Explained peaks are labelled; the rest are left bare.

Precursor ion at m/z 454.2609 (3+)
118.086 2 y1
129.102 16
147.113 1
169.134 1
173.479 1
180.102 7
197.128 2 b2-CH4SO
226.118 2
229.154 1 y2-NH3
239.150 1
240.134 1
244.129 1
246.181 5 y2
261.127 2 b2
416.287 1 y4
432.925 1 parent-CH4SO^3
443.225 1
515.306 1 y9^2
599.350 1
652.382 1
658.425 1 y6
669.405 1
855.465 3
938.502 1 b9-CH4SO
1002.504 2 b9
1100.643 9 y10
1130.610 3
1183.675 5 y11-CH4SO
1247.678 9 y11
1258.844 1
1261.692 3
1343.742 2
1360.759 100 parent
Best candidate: IM[Oxidation]ADKQKNGIKV
Confidence: secure
PTMs: oxidation on M2
Chemical formula: C58H105N17O18S
Precursor mass error: +4.7 ppm
Intensity explained: 75%
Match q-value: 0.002
From protein: Green fluorescent protein (GFP, P42212)
Location: 152-163
Measured neutral mass: 1359.761 Da

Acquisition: The sample was sourced from Homo sapiens. Experimental condition: run type: fraction series; strain: SK-N-MC expressing HLA-A*02:01; material: cells; health: Ewing sarcoma; treatment: untreated; extract: HLA class I peptides (bb7.2 immunoprecipitation); fraction: 3. Digestion enzyme: none used. What were the spectra measured on? Orbitrap Fusion.